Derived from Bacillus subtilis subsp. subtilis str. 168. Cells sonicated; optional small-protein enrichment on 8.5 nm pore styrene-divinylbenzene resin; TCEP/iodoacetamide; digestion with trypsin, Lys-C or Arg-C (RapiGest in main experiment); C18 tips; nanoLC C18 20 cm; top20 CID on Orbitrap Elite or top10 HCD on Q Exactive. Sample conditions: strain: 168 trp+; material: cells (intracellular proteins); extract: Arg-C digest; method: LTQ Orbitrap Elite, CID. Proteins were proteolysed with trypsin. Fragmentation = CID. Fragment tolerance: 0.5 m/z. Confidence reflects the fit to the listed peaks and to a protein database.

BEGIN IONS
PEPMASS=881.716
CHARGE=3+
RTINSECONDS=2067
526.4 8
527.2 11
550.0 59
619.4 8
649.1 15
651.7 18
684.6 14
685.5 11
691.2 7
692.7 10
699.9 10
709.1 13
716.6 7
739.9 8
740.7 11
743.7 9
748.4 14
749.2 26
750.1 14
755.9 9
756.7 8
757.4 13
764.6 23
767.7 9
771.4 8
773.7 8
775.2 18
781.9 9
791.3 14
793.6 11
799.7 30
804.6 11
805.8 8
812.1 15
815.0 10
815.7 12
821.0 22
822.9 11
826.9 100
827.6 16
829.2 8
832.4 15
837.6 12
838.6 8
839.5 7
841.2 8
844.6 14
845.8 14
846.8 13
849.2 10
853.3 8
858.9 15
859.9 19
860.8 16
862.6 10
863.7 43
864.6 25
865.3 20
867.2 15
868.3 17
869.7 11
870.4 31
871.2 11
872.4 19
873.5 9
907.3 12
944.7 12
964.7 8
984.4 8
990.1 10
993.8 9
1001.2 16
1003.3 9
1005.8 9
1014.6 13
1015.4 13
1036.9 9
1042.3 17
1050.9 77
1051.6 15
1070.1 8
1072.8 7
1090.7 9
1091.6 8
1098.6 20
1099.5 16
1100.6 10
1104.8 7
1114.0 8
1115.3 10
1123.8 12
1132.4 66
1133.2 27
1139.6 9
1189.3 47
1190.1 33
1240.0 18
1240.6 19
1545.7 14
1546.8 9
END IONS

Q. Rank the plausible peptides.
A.
1) FKSHC[+57.0215]FYQPTAETC[+57.0215]ENVYNTF (prob. 99%)

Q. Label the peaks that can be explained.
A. y(4)-H2O (526.4) | b(8)++ (550.0) | b(10)++ (649.1) | b(11)++ (684.6) | b(12)-H2O++ (739.9) | y(6) (757.4) | b(13)++ (799.7) | b(20)+++ (826.9) | b(14)-H2O++ (870.4) | b(16)++ (1001.2) | b(17)++ (1050.9) | b(8) (1098.6) | b(8) M+1 (1099.5) | b(18)++ (1132.4) | b(19)++ (1189.3) | y(13) (1545.7) | y(13) M+1 (1546.8)

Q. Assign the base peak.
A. m/z 826.9 is labelled b(20)+++, which refers to the first 20 residues (FKSHCFYQPTAETCENVYNT), charge 3+.

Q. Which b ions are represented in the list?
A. b8, b10, b11, b13, b16, b17, b18, b19 and b20.